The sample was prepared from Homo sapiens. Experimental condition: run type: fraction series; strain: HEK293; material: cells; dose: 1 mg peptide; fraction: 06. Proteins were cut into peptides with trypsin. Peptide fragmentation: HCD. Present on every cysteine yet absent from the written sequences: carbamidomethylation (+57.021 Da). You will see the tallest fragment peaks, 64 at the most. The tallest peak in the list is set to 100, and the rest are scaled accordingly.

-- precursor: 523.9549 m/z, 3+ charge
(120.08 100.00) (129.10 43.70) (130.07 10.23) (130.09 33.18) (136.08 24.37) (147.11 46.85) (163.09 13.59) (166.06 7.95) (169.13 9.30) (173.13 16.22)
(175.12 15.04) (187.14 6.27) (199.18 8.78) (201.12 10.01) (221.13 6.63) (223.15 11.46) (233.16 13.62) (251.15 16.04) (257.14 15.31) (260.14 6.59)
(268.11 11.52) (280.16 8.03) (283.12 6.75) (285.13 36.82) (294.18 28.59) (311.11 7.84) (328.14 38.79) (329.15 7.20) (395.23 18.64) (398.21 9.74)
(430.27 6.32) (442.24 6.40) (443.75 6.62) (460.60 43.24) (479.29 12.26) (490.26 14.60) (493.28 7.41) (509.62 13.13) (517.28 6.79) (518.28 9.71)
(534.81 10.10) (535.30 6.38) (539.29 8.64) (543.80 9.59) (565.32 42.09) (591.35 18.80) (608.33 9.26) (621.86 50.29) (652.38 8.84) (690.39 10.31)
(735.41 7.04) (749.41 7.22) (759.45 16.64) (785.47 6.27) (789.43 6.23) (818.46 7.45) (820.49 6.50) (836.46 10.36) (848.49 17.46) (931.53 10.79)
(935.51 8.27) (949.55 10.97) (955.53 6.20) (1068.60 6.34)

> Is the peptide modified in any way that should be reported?
Yes. On the peptide: carbamylation on the N-terminus.

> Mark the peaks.
120.08 = imm(F), 129.10 = y1-H2O, 130.09 = y1-NH3, 147.11 = y1, 163.09 = a1, 173.13 = internal-VT-CO, 201.12 = internal-VT, 223.15 = internal-HL-CO, 251.15 = internal-HL, 294.18 = y2, 328.14 = b2, 395.23 = y3, 442.24 = internal-LGDR, 460.60 = y12³⁺, 479.29 = y8²⁺, 490.26 = b8²⁺, 518.28 = parent-NH3³⁺, 565.32 = y10²⁺, 591.35 = y5, 621.86 = y11²⁺, 690.39 = y12²⁺

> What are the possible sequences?
[Carbamyl]-FHLGDRPIPVTFK (prob. 0.99)